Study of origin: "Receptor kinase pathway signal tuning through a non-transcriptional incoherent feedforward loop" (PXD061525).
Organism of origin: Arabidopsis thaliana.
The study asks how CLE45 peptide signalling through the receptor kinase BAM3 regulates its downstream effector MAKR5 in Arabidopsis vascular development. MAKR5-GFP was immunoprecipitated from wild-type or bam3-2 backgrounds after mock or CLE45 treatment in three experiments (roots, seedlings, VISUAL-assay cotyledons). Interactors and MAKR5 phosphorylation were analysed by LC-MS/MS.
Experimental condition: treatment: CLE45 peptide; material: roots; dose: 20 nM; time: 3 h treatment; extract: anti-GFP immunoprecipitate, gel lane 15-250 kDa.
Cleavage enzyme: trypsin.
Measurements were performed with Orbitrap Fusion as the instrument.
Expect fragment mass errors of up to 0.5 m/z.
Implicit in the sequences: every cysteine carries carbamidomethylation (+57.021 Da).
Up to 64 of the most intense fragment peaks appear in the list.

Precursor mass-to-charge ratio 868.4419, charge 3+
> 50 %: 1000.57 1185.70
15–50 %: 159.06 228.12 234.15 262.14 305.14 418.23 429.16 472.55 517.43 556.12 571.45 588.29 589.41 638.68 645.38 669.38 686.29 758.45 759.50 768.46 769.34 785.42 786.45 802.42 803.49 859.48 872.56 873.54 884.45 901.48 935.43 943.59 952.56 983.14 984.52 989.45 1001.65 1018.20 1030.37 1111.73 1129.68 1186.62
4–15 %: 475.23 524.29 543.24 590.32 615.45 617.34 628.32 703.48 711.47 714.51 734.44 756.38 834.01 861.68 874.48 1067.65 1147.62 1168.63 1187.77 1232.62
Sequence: LNFNVDVVESDWGQGANLQVLASK
Confidence in the match: very high
Could also be: none in contention
Formula: C115H179N31O38
Intensity explained: 53%
Neutral mass: 2602.304 Da
Explained peaks: 1000.57 = y10 | 1185.70 = y12 or b22^2 | 1001.65 = y10 13C | 159.06 = immonium W | 872.56 = y8 | 802.42 = b7 or b14^2 | 305.14 = y3 | 418.23 = y4 | 228.12 = b2 | 758.45 = y7 | 943.59 = y9 | 517.43 = y5 | 234.15 = y2 | 645.38 = y6 | 873.54 = y8 13C | 588.29 = b5 | 1030.37 = b9 | 785.42 = b7-NH3 | 901.48 = b8 or y17^2 | 686.29 = b6-NH3 or y13^2 | 884.45 = b8-NH3 | 1232.62 = b11 | 1168.63 = y12-NH3 | 703.48 = b6 | 628.32 = y6-NH3